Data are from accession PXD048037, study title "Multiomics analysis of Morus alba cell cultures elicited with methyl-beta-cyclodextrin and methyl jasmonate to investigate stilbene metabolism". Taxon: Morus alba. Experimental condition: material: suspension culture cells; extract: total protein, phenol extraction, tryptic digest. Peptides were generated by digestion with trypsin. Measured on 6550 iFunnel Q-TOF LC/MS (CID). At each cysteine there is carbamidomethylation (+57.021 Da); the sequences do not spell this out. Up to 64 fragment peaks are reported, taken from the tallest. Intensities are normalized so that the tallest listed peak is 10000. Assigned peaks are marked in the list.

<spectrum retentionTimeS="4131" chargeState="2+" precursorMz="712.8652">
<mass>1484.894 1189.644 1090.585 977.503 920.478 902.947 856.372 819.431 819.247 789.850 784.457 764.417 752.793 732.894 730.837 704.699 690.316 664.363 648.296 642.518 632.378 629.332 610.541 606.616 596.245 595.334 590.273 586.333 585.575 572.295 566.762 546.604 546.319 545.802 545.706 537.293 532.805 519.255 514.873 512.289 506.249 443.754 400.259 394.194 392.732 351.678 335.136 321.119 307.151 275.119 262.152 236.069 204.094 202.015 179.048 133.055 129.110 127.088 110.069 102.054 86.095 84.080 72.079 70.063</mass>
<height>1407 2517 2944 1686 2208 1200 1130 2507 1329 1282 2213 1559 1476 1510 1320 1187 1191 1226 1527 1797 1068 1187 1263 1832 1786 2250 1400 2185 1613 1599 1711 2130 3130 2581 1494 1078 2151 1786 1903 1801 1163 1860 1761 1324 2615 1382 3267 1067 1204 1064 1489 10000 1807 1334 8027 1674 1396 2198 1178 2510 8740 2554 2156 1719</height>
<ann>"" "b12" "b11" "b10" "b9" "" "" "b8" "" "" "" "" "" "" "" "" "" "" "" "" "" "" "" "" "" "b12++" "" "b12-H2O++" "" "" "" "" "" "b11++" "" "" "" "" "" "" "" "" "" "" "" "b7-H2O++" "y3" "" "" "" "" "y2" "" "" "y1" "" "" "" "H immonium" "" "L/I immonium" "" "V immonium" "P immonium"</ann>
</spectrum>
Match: HPDAVTVVTGIVGC
Posterior probability: 75%
Observed mass: 1423.716 Da